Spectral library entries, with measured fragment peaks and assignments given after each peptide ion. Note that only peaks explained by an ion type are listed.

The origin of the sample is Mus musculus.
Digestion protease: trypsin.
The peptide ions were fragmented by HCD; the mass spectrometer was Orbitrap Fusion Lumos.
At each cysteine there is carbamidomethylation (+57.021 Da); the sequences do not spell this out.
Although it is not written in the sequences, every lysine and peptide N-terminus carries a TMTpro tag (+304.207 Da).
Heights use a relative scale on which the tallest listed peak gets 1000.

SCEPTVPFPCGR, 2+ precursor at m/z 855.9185
BEGIN PEAKS
175.12 113 [y1]
232.14 48 [y2]
258.09 91 [internal PC]
305.21 94 [intact tag]
364.25 49 [a1]
392.25 190 [b1]
472.20 335 [y4-NH3]
489.22 288 [y4]
524.28 67 [a2]
552.27 96 [b2]
653.32 162 [a3]
681.32 378 [b3]
716.32 191 [y6-NH3]
733.35 677 [y6]
832.41 113 [y7]
861.41 123 [b5-H2O]
879.42 251 [b5]
933.46 62 [y8]
950.49 133 [a6]
960.48 112 [b6-H2O]
978.49 299 [b6]
1030.51 1000 [y9]
1159.55 81 [y10]
1222.61 97 [b8]
1319.58 141 [y11]
END PEAKS
Confidence: 0.99

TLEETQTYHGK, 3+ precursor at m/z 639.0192
BEGIN PEAKS
101.07 60 [immonium Q]
110.07 524 [immonium H]
136.08 206 [immonium Y]
212.10 84 [internal TQ-H2O]
230.11 95 [internal TQ]
301.13 84 [internal YH]
305.21 179 [intact tag]
323.20 440 [y3^2]
406.26 111 [b1]
451.32 142 [y1]
508.34 1000 [y2]
519.35 243 [b2]
645.40 538 [y3]
648.39 361 [b3]
777.43 413 [b4]
808.47 124 [y4]
860.47 86 [b5-H2O]
878.48 304 [b5]
909.51 96 [y5]
1006.54 122 [b6]
1089.57 81 [b7-H2O]
1107.58 121 [b7]
1108.58 130 [b7 isotope]
END PEAKS
Confidence: 0.99

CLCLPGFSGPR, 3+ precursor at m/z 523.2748
BEGIN PEAKS
120.08 109 [immonium F]
155.08 92 [internal PG]
175.12 67 [y1]
255.15 50 [y2-NH3]
302.15 27 [y6-NH3^2]
305.21 108 [intact tag]
312.17 40 [y3-NH3]
329.19 41 [y3]
359.19 184 [y7^2]
399.20 23 [y4-NH3]
416.23 97 [y4]
437.25 32 [a1]
446.20 22 [internal PGFSG]
465.25 571 [b1]
550.33 71 [a2]
563.30 65 [y5]
578.33 345 [b2]
620.32 296 [y6]
699.36 21 [y7-H2O]
700.35 46 [y7-NH3]
710.37 126 [a3]
717.37 1000 [y7]
738.36 405 [b3]
823.45 31 [a4]
851.44 54 [b4]
END PEAKS
Confidence: 0.99

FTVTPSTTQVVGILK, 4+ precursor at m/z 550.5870
BEGIN PEAKS
120.08 199 [immonium F]
230.11 64 [internal TQ]
282.71 46 [y2^2]
305.21 219 [intact tag]
451.32 1000 [y1]
452.28 153 [b1]
515.25 125 [internal PSTTQ]
535.32 170 [b2-H2O]
553.33 468 [b2]
564.40 571 [y2]
614.32 124 [internal PSTTQV]
624.40 58 [a3]
634.39 61 [b3-H2O]
652.40 482 [b3]
677.49 73 [y3]
734.51 335 [y4]
735.44 41 [b4-H2O]
753.45 527 [b4]
833.58 101 [y5]
END PEAKS
Confidence: 0.99